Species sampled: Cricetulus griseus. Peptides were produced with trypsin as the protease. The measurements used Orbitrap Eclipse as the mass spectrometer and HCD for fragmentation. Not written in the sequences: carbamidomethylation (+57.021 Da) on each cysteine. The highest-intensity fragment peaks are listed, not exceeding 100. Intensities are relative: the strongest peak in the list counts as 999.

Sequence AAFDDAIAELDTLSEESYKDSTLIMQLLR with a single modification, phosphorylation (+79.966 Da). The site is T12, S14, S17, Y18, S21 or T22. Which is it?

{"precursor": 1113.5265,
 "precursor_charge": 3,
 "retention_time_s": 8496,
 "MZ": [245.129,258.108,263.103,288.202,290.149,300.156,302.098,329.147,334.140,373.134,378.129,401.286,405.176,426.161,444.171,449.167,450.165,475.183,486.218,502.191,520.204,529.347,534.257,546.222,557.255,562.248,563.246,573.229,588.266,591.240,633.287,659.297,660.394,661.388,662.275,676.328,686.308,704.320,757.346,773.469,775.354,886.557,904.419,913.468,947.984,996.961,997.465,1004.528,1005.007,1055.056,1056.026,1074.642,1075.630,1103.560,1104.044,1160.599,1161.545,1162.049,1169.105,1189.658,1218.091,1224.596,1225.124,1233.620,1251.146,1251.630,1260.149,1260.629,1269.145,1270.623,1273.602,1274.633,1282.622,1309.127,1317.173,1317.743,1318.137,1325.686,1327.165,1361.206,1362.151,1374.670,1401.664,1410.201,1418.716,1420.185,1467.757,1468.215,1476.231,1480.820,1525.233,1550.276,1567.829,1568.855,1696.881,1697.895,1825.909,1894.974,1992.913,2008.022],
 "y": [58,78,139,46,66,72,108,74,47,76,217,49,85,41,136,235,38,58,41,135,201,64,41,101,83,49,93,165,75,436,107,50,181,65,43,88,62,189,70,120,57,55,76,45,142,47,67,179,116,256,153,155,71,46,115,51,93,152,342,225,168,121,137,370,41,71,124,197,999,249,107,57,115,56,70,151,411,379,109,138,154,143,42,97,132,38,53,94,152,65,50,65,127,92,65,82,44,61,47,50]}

With the modification at S14, the peptide reads AAFDDAIAELDTLS[Phospho]EESYKDSTLIMQLLR. Ion(s) y16^2 at 996.961 and y16 at 1992.913: match for S14, no match for T12. The site that agrees with y15^2 at 913.468, y13 at 1567.829 and y14 at 1696.881 is S14 and not S17. S14, not Y18, is consistent with y12 at 1480.820, y13 at 1567.829 and y14 at 1696.881.

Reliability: very strong, 98%
What each peak is:
* 1269.145 = y22-H3PO4^2
* 591.240 = b6
* 1318.137 = y22^2
* 1325.686 = y23-H3PO4^2
* 1233.620 = y21-H3PO4^2
* 1169.105 = y20-H3PO4^2
* 1055.056 = y18-H3PO4^2
* 449.167 = internal AFDD
* 1189.658 = y10
* 378.129 = internal FDD
* 520.204 = b5
* 704.320 = b7
* 660.394 = y5
* 1004.528 = y17-H3PO4^2
* 1218.091 = y20^2
* 573.229 = b6-H2O
* 1074.642 = y9
* 1476.231 = y26-H3PO4^2
* 1162.049 = y19^2+i
* 1317.743 = y11
* 1374.670 = y23^2
* 947.984 = y16-H3PO4^2
* 263.103 = internal FD
* 1361.206 = y24-H3PO4^2
* 502.191 = b5-H2O
* 1418.716 = y25-H3PO4^2
* 1567.829 = y13
* 773.469 = y6
* 1104.044 = y18^2
* 1282.622 = y21^2
* 302.098 = internal DDA
* 1273.602 = y21-H2O^2
* 1410.201 = y24^2
* 563.246 = a6
* 1161.545 = y19^2
* 676.328 = a7
* 405.176 = b4
* 1697.895 = y14+i
* 904.419 = b9
* 300.156 = internal DAI
* 757.346 = b8-H2O
* 997.465 = y16^2+i
* 290.149 = b3
* 1696.881 = y14
* 1480.820 = y12
* 529.347 = y4
* 686.308 = b7-H2O
* 1894.974 = y16-H3PO4
* 775.354 = b8
* 1309.127 = y22-H2O^2
* 886.557 = y7
* 1525.233 = y26^2
* 2008.022 = y17-H3PO4
* 401.286 = y3
* 1992.913 = y16
* 334.140 = internal AFD
* 996.961 = y16^2
* 288.202 = y2
* 913.468 = y15^2
* 1825.909 = y15
* 1401.664 = y24-NH3^2